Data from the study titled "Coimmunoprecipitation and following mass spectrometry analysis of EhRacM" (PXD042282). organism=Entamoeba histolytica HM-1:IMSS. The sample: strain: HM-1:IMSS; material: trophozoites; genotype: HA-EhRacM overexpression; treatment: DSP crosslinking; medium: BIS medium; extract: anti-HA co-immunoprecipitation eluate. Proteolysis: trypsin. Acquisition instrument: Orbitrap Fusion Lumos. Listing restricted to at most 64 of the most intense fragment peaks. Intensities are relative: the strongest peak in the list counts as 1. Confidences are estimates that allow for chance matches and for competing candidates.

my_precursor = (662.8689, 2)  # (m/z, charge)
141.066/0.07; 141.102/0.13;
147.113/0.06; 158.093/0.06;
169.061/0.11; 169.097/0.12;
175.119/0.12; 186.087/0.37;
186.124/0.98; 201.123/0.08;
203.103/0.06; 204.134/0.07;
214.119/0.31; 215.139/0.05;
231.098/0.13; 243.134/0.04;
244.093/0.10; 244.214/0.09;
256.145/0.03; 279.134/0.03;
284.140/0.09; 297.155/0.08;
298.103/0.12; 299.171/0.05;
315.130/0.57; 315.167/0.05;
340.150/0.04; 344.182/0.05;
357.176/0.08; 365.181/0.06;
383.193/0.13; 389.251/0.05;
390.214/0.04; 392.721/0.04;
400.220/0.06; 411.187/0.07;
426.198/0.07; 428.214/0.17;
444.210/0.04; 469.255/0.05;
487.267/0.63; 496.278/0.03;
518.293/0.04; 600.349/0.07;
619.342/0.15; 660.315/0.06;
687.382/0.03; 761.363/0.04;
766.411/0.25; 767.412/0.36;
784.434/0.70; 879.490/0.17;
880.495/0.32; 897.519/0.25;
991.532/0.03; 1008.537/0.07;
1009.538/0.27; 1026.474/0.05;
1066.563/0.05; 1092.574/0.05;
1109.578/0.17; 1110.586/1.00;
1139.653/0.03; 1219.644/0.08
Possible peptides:
  ANEILPSLPWGK: very high
Chemical formula: C62H97N15O17
Calculated mass: 1323.7187 Da
Backbone bonds with an ion: 10 of 11
Taxon: Entamoeba histolytica
Precursor neutral mass: 1323.723 Da
Order not shown by the fragments: A1-N2
Fragment ions:
| m/z | ion |
|---|---|
| 147.113 | y1+ |
| 158.093 | a2+ |
| 169.061 | b2-NH3+ |
| 186.087 | b2+ |
| 186.124 | y2-H2O+ |
| 201.123 | int. SL |
| 204.134 | y2+ |
| 215.139 | int. EI-CO |
| 243.134 | int. EI |
| 244.093 | int. NE |
| 256.145 | int. PW-CO |
| 284.140 | int. PW |
| 298.103 | b3-NH3+ |
| 315.130 | b3+ |
| 357.176 | int. NEI |
| 390.214 | y3+ |
| 392.721 | y7++ |
| 400.220 | a4+ |
| 411.187 | b4-NH3+ |
| 428.214 | b4+ |
| 469.255 | y4-H2O+ |
| 487.267 | y4+ |
| 600.349 | y5+ |
| 687.382 | y6+ |
| 767.412 | y7-NH3+ |
| 784.434 | y7+ |
| 880.495 | y8-NH3+ |
| 897.519 | y8+ |
| 1139.653 | y10+ |
Probably mixed in: NVTELFTEITR/2 at m/z 661.85, with y1+ 175.119, b2+ 214.119, b3+ 315.167, y3+ 389.251, b4+ 444.210, y4+ 518.293, y5+ 619.342, y6+ 766.411, y7+ 879.490, y8+ 1008.537, y9+ 1109.578